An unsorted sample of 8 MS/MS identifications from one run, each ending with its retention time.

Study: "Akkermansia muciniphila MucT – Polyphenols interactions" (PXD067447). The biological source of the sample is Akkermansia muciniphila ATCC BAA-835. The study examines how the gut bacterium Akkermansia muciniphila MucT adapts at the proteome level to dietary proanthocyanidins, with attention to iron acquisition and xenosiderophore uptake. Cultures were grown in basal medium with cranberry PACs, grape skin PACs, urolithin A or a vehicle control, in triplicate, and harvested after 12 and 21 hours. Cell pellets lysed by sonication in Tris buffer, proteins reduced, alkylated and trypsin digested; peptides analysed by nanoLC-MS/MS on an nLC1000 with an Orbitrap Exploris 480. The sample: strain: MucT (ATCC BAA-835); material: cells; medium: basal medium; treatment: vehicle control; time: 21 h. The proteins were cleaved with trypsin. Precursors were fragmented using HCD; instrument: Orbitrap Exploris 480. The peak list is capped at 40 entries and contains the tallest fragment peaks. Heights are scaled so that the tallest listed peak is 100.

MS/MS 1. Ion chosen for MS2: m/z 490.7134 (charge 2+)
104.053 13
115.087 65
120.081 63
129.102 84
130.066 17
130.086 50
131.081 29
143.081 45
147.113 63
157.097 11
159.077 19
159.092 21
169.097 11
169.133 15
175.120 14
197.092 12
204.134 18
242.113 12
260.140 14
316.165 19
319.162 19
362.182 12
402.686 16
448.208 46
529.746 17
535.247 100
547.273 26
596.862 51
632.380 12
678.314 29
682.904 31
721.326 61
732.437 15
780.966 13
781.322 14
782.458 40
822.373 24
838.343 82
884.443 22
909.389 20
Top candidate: AAGCMVEDGK
Reliability: 99%
Labelled peaks: y1 147.113, y2 204.134, y3 319.162, y4 448.208, y5 547.273, y6 678.314, y7 781.322, y8 838.343, y9 909.389, b2 143.081, y1-H2O 129.102, y1-NH3 130.086, a2 115.087, immonium M 104.053
RT (min): 10.9

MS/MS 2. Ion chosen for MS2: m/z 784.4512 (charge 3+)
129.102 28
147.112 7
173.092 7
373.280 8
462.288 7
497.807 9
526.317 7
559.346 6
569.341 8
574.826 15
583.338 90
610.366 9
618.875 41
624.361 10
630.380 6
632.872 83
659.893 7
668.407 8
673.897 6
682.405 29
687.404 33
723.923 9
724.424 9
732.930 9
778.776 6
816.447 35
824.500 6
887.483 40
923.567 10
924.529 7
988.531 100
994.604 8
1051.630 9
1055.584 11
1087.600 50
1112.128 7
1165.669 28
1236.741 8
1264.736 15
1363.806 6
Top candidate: KLTDRPIVAGNVVTAEGAADLIK
Reliability: 99%
Labelled peaks: y1 147.112, y3 373.280, y5 559.346, y6 630.380, y7 687.404, y8 816.447, y9 887.483, y10 988.531, y11 1087.600, y21 2+ 1055.584, y22 2+ 1112.128, b7 824.500, b8 923.567, b8 2+ 462.288, b9 994.604, b9 2+ 497.807, b10 1051.630, b10 2+ 526.317, b11 1165.669, b11 2+ 583.338, b12 1264.736, b12 2+ 632.872, b13 1363.806, b13 2+ 682.405, b14 2+ 732.930, y1-H2O 129.102, b11-NH3 2+ 574.826, b12-NH3 2+ 624.361, b13-NH3 2+ 673.897, b14-H2O 2+ 723.923, b14-NH3 2+ 724.424, a12 1236.741, parent-NH3 3+ 778.776, internal TA 173.092
RT (min): 29.6

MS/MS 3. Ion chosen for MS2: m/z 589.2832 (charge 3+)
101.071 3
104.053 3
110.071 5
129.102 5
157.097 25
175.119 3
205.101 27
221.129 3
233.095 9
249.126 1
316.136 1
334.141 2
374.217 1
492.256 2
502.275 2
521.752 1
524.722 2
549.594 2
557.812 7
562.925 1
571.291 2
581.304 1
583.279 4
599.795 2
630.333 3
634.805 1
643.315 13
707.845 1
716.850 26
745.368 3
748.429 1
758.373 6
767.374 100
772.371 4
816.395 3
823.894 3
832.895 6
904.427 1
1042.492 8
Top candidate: TMTFSRPEGEQQQAR
Reliability: 99%
Labelled peaks: y1 175.119, y3 374.217, y4 502.275, y5 630.333, y7 816.395, y9 1042.492, y9 2+ 521.752, y10 2+ 599.795, y11 2+ 643.315, y12 2+ 716.850, y13 2+ 767.374, y14 2+ 832.895, b2 233.095, b3 334.141, y11-NH3 2+ 634.805, y12-H2O 2+ 707.845, y13-H2O 2+ 758.373, y14-H2O 2+ 823.894, b3-H2O 316.136, a2 205.101, parent-H2O 3+ 583.279, internal TF-CO 221.129, internal TF 249.126, internal TFSR 492.256, immonium Q 101.071, immonium M 104.053
RT (min): 14.6

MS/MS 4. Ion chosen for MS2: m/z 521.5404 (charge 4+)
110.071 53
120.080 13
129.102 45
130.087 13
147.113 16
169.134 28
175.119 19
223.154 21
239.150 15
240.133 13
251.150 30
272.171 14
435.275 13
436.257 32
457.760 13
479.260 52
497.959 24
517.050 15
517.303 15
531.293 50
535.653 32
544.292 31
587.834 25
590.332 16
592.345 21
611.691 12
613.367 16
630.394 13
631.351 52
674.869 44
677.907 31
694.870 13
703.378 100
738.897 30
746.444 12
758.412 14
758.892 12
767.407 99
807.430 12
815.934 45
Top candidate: QKPVPGAGSSIFFHIWRR
Reliability: 99%
Labelled peaks: y1 175.119, y3 517.303, y6 2+ 457.760, y7 2+ 531.293, y8 2+ 587.834, y9 2+ 631.351, y10 2+ 674.869, y11 2+ 703.378, y12 2+ 738.897, y13 2+ 767.407, y14 2+ 815.934, y14 3+ 544.292, y11-NH3 2+ 694.870, y13-NH3 2+ 758.892, b2-H2O 239.150, b2-NH3 240.133, b2-H2O 2+ 120.080, b4-H2O 435.275, b4-NH3 436.257, b6-NH3 590.332, internal HI-CO 223.154, internal HI 251.150, internal PVPGAG 479.260, immonium H 110.071
RT (min): 30.6

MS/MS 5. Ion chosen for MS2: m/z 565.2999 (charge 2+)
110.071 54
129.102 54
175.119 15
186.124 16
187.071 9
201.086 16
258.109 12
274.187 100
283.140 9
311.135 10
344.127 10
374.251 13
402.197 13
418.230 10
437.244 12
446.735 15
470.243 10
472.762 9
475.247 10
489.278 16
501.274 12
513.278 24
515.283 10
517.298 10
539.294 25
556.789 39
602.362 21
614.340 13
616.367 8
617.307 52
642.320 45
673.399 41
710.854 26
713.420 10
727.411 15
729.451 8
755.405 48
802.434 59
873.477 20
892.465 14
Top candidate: EGAAQALDKAR
Reliability: 90%
Labelled peaks: y1 175.119, y3 374.251, y4 489.278, y5 602.362, y6 673.399, b2 187.071, b3 258.109, b4-H2O 311.135, parent-NH3 2+ 556.789
Probably co-isolated: SGKEIVVKAEA (2+, m/z 565.82): b4 402.197, y4 418.230, b5 515.283, y5 517.298, y6 616.367, b7 713.420, y7 729.451
RT (min): 11.7

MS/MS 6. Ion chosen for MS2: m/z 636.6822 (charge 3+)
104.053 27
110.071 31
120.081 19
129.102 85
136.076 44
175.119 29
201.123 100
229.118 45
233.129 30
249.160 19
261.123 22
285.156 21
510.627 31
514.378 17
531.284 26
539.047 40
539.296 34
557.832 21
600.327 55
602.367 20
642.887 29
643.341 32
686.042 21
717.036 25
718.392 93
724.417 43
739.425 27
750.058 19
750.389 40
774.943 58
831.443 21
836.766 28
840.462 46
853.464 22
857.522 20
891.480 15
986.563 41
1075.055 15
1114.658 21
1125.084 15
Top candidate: DLMTYGLKENTQLILR
Reliability: 99%
Labelled peaks: y1 175.119, y7 857.522, y8 986.563, y9 1114.658, y9 2+ 557.832, y11 2+ 642.887, y12 2+ 724.417, y13 2+ 774.943, y14 2+ 840.462, b2 229.118, a2 201.123, immonium M 104.053, immonium Y 136.076
RT (min): 35.7

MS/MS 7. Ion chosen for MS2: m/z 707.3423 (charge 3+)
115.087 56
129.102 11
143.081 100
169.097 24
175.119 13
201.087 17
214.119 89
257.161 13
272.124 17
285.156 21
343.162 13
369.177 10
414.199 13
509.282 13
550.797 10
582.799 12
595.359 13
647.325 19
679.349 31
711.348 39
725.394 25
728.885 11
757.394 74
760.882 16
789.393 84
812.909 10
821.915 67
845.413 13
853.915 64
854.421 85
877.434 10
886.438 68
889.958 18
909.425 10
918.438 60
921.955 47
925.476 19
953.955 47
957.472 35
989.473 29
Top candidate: AAAAEEGVQEM[+15.9949]PERVM[+15.9949]TIR
Reliability: 99%
Labelled peaks: y1 175.119, y8 2+ 509.282, y9 2+ 582.799, y10 2+ 647.325, y11 2+ 711.348, y12 2+ 760.882, y13 2+ 789.393, y14 2+ 853.915, y15 2+ 918.438, y16 2+ 953.955, y17 2+ 989.473, b2 143.081, b3 214.119, b4 285.156, b5 414.199, y9-CH4SO 2+ 550.797, y11-CH4SO 2+ 679.349, y12-CH4SO 2+ 728.885, y13-CH4SO 2+ 757.394, y14-CH4SO 2+ 821.915, y15-CH4SO 2+ 886.438, y15-H2O 2+ 909.425, y16-CH4SO 2+ 921.955, y17-CH4SO 2+ 957.472, a2 115.087, a4 257.161, internal AE 201.087, internal AAE 272.124, internal AAAE 343.162, y14 2+ iso1 854.421
RT (min): 16.2

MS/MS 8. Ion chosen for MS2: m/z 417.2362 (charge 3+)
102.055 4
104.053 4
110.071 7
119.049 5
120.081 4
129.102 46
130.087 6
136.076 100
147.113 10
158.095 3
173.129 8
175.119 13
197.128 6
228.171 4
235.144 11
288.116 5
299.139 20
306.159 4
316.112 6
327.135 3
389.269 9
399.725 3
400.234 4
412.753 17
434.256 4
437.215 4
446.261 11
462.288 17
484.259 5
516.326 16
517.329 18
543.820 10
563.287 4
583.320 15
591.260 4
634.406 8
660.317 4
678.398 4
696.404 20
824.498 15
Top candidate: YYVKIHGLEK
Reliability: 99%
Labelled peaks: y1 147.113, y4 446.261, y5 583.320, y6 696.404, y7 824.498, y7 2+ 412.753, y8 2+ 462.288, y9 2+ 543.820, b2 327.135, y1-H2O 129.102, y1-NH3 130.087, y6-H2O 678.398, a2 299.139, internal VK 228.171, internal HGLE 437.215, immonium E 102.055, immonium H 110.071, immonium Y 136.076
RT (min): 18.3